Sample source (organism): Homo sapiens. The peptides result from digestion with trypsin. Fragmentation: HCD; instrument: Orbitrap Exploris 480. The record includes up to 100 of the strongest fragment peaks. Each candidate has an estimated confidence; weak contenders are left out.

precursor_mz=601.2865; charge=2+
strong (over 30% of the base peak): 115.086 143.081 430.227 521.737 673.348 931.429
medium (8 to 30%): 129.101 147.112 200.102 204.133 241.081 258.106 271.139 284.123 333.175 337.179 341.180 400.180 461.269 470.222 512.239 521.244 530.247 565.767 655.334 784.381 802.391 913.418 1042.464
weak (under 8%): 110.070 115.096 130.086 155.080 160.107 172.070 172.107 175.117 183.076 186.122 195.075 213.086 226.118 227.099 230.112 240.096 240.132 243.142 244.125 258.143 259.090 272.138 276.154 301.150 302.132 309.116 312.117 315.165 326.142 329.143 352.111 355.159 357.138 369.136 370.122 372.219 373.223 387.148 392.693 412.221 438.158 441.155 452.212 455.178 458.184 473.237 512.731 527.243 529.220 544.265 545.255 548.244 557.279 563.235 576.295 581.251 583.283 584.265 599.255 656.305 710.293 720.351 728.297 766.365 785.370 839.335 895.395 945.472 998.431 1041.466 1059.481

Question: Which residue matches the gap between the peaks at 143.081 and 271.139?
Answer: With a residue mass of 128.059, glutamine (Q) matches the gap of 128.058.

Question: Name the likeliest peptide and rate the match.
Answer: AAQEEPDKEGK, probability 99%

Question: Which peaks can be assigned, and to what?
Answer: 673.348: y6; 521.737: y9-17^2+; 143.081: b2; 115.086: a2; 931.429: y8; 521.244: y9-18^2+; 129.101: y1-18; 204.133: y2; 802.391: y7; 461.269: y4; 271.139: b3; 784.381: y7-18; 341.180: internal PDK; 1042.464: y9-17; 470.222: internal EPDK; 333.175: y3; 147.112: y1; 258.106: internal QE; 913.418: y8-18; 200.102: internal AQ; 241.081: internal EE-18; 400.180: b4; 655.334: y6-18; 565.767: y10^2+; 337.179: y6^2+; 530.247: y9^2+; 213.086: internal PD; 130.086: y1-17; 576.295: y5; 315.165: y3-18; 387.148: internal QEE; 785.370: y7-17; 527.243: internal PDKEG; 240.096: internal QE-18; 392.693: y7-18^2+; 244.125: internal DK; 369.136: internal QEE-18; 998.431: b9; 258.143: internal KE; 259.090: internal EE; 329.143: internal AQE; 230.112: internal QE-28; 1059.481: y9; 186.122: y2-18; 240.132: internal KE-18; 458.184: internal AQEE; 529.220: b5; 243.142: a3; 172.107: internal AQ-28

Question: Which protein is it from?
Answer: Lysine-specific demethylase 9 (RSBN1, Q5VWQ0), residues 63 to 73.

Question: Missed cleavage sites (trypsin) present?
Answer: After K8; 1 in total.

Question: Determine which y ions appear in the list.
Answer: y1, y2, y3, y4, y5, y6, y7, y8, y9 and y10.